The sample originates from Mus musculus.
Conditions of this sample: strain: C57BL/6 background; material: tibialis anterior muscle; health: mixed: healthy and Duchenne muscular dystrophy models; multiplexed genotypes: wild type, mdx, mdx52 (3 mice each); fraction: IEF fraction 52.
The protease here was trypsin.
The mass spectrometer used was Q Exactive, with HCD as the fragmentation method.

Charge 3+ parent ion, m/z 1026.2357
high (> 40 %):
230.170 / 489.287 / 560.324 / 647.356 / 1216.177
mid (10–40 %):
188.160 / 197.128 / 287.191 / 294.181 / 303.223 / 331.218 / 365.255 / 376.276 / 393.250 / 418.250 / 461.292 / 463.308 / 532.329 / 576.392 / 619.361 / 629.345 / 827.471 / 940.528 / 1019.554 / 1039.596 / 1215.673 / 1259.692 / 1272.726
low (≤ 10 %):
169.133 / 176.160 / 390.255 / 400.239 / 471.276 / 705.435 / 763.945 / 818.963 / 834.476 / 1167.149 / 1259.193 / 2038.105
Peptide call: (tmt)-TSAASPPVVPSAEQPRPIVEEELSK(tmt)
How sure: 0.99
PTMs: a TMT 6/10/11-plex tag on the N-terminus and a TMT 6/10/11-plex tag on K25; Error: -0.2 ppm; Explained intensity: 94%; Bond coverage: 15 of 24; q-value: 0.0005; Protein's organism: Mus musculus; Residues the ladder does not order: P7-V8, P10-E13, Q14-R16, P17-E20
Marked peaks:
| m/z | ion |
|---|---|
| 376.28 | y1 |
| 463.31 | y2 |
| 576.39 | y3 |
| 705.44 | y4 |
| 834.48 | y5 |
| 1272.73 | y9 |
| 827.47 | y12++ |
| 2038.11 | y16 |
| 1019.55 | y16++ |
| 1167.15 | y19++ |
| 1215.67 | y20++ |
| 1259.19 | y21++ |
| 331.22 | b1 |
| 418.25 | b2 |
| 489.29 | b3 |
| 560.32 | b4 |
| 647.36 | b5 |
| 940.53 | b8 |
| 1039.60 | b9 |
| 818.96 | y12-NH3++ |
| 400.24 | b2-H2O |
| 471.28 | b3-H2O |
| 629.35 | b5-H2O |
| 303.22 | a1 |
| 390.26 | a2 |
| 461.29 | a3 |
| 532.33 | a4 |
| 619.36 | a5 |
| 169.13 | internal-PV-CO |
| 197.13 | internal-PV |
| 294.18 | internal-PPV |
| 393.25 | internal-PPVV |
| 230.17 | intact tag |
| 1216.18 | y20++ isotope |
| 1259.69 | y21++ isotope |